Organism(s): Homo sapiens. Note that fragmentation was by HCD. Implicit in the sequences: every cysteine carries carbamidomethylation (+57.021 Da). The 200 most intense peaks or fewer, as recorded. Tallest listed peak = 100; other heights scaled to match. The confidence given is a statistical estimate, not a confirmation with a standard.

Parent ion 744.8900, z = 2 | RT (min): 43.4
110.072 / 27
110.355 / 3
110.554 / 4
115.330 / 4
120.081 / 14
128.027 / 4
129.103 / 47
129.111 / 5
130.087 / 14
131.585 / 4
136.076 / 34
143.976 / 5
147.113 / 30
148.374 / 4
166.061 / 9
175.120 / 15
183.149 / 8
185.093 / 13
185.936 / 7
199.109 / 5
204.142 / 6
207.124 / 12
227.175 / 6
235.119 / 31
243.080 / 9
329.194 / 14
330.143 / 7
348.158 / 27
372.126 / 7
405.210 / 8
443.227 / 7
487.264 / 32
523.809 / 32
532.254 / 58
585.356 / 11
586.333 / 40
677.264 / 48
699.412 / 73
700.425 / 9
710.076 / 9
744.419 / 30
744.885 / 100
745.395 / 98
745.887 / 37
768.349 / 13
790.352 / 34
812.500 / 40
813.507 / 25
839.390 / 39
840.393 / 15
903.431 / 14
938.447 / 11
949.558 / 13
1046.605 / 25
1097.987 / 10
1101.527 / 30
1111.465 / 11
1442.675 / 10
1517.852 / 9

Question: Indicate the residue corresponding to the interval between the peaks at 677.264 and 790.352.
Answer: Observed 113.088, residue mass 113.084, matched to leucine or isoleucine (L/I).

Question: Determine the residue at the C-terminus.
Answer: Arginine [R].

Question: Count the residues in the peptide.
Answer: 14 amino acid residues.

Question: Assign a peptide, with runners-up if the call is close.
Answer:
#1 [Gln->pyro-Glu]-QMEAPHIIVGTPGR [90%]

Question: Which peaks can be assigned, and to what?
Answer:
110.072,imm. H
175.120,y1
199.109,internal-TP
207.124,internal-PH-CO
227.175,internal-II
235.119,internal-PH
243.080,b2
329.194,y3
372.126,b3
487.264,y5
523.809,y10^2
586.333,y6
677.264,b6
699.412,y7
744.885,precursor^2
790.352,b7
812.500,y8
813.507,y8 isotope
903.431,b8
949.558,y9
1046.605,y10